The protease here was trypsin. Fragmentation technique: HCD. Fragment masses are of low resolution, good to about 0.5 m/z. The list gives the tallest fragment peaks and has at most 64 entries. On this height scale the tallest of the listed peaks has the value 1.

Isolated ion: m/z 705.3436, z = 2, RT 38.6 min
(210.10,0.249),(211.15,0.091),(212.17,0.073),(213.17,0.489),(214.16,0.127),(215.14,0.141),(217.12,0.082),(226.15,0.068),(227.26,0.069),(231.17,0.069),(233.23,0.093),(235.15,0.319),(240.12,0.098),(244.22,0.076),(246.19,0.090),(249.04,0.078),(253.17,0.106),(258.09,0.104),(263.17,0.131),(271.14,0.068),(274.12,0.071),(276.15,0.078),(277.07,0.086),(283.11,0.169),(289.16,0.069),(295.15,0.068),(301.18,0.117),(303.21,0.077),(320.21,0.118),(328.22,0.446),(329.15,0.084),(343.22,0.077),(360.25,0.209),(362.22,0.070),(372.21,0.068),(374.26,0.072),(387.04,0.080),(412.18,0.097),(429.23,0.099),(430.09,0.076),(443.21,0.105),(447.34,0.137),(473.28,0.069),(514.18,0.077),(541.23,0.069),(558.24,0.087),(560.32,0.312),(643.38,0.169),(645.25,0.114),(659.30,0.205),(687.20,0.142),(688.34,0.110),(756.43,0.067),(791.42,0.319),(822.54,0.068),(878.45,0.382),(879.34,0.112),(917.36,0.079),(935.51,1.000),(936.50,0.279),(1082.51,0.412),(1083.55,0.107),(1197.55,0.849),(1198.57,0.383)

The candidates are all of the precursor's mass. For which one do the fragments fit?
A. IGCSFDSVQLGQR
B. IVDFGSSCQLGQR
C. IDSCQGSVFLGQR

Answer: B, IVDFGSSCQLGQR. b and y ions matched: 4 for A, 10 for B and 3 for C.

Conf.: 0.99
Ions assigned:
- y9, 935.51
- y11, 1197.55
- b2, 213.17
- b3, 328.22
- y10, 1082.51
- y11 iso1, 1198.57
- y8, 878.45
- y7, 791.42
- y9 iso1, 936.50
- y3, 360.25
- a4, 447.34
- y8 iso1, 879.34
- y10 iso1, 1083.55
- y9-H2O, 917.36
- y2, 303.21
- b5-H2O, 514.18
- y3-NH3, 343.22
- y4, 473.28